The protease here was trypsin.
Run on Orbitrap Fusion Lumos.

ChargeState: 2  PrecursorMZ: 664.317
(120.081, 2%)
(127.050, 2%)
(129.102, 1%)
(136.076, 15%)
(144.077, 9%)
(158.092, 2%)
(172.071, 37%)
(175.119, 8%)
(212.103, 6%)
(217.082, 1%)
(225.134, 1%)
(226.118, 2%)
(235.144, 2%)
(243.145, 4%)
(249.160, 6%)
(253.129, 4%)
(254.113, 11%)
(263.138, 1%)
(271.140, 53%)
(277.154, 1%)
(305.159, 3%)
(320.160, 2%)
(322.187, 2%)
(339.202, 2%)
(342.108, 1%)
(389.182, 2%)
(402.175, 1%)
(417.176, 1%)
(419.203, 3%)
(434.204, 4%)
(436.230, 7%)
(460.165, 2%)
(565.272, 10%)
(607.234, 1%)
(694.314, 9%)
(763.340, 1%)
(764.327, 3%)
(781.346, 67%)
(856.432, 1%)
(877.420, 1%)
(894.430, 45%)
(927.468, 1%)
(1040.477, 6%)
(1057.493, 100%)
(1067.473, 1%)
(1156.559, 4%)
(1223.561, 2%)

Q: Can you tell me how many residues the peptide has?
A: 11 residues.

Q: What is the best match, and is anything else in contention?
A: NGVYISEENFR
ID confidence: confident, 99%
Not ruled out: -

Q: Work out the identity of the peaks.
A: 120.081 imm. F, 136.076 imm. Y, 144.077 a2, 158.092 y1-NH3, 172.071 b2, 175.119 y1, 217.082 internal-SE, 235.144 internal-VY-CO, 243.145 a3, 249.160 internal-YI-CO, 253.129 b3-H2O, 254.113 b3-NH3, 263.138 internal-VY, 271.140 b3, 277.154 internal-YI, 305.159 y2-NH3, 320.160 internal-GVY, 322.187 y2, 417.176 b4-NH3, 419.203 y3-NH3, 434.204 b4, 436.230 y3, 460.165 internal-SEEN, 565.272 y4, 694.314 y5, 763.340 y6-H2O, 764.327 y6-NH3, 781.346 y6, 894.430 y7, 1057.493 y8, 1156.559 y9

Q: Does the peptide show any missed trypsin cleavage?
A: Count: 0.

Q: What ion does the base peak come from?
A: The ion y8 accounts for m/z 1057.493: the last 8 residues (YISEENFR), charge 1+.

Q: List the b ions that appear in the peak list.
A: b2, b3 and b4.

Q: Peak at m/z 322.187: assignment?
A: At m/z 322.187 the ion is y2, which denotes the last 2 residues (FR), charge 1+.